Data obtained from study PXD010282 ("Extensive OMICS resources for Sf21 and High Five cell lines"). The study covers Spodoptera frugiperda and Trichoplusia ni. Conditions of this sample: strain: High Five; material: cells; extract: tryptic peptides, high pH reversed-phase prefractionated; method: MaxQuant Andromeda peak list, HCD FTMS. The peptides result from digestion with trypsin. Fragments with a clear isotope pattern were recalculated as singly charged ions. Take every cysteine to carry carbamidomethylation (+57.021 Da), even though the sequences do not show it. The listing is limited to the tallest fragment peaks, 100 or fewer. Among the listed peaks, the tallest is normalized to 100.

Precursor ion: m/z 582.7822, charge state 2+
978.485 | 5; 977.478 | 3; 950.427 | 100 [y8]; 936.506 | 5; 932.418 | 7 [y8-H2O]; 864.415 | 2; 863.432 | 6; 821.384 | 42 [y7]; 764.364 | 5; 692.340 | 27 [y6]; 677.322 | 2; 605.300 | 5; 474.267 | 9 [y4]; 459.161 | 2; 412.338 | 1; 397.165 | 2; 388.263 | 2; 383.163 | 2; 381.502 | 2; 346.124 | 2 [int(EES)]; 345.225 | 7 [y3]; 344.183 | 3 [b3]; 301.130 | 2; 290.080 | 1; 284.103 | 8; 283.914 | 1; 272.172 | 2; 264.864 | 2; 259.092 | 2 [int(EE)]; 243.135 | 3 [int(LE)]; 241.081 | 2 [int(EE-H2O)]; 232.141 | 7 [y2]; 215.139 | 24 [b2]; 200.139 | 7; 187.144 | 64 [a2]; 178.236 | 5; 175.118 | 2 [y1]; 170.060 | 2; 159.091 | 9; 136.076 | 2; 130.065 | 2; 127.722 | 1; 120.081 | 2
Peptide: TLEESMELGR (prob. 99%)
Modified residues: none
Formula: C47H81N13O19S
Explained intensity: 77%
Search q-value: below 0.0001
Precursor neutral mass: 1163.550 Da